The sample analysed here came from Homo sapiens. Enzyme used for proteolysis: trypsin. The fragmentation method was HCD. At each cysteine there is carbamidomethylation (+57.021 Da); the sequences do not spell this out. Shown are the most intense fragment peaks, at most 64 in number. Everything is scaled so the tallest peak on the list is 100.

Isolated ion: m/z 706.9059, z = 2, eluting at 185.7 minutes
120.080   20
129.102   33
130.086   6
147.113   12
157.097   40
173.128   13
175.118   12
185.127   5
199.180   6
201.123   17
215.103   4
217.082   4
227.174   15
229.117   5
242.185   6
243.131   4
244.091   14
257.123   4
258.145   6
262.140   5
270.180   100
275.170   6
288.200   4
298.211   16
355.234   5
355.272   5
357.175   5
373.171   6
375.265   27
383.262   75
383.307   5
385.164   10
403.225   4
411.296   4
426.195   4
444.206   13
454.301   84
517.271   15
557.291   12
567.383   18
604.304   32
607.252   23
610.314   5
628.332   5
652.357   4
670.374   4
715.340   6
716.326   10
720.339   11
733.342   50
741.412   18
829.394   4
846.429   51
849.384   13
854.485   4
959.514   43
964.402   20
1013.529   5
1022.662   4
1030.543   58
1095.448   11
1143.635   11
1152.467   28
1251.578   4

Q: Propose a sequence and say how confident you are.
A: (carb)-LLIALLESNQQK
Probability: 99%
Alternatives: none

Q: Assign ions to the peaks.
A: y1+ +K 147.11, y2+ +Q 275.17, y3+ +Q 403.23, y4+ +N 517.27, y5+ +S 604.30, y6+ +E 733.34, y7+ +L 846.43, y8+ +L 959.51, y9+ +A 1030.54, y10+ +I 1143.64, b1+ +(carb)-L 157.10, b2+ +L 270.18, b3+ +I 383.26, b4+ +A 454.30, b5+ +L 567.38, y1-NH3+ 130.09, y2-NH3+ 258.15, y6-H2O+ 715.34, y6-NH3+ 716.33, y7-NH3+ 829.39, y9-NH3+ 1013.53, a1+ 129.10, a2+ 242.19, a3+ 355.27, int IA 185.13, int LI-CO 199.18, int ES 217.08, int LI 227.17, int LE 243.13, int QQ 257.12, int LIA 298.21, int LIAL 411.30, int LESN 444.21

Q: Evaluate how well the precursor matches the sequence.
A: The m/z should be 706.9090 in theory, so the error is -4.4 ppm.

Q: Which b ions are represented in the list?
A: b1, b2, b3, b4 and b5.

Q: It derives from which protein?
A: Serine--tRNA ligase, mitochondrial (SARS2, Q9NP81), residues 460 to 471.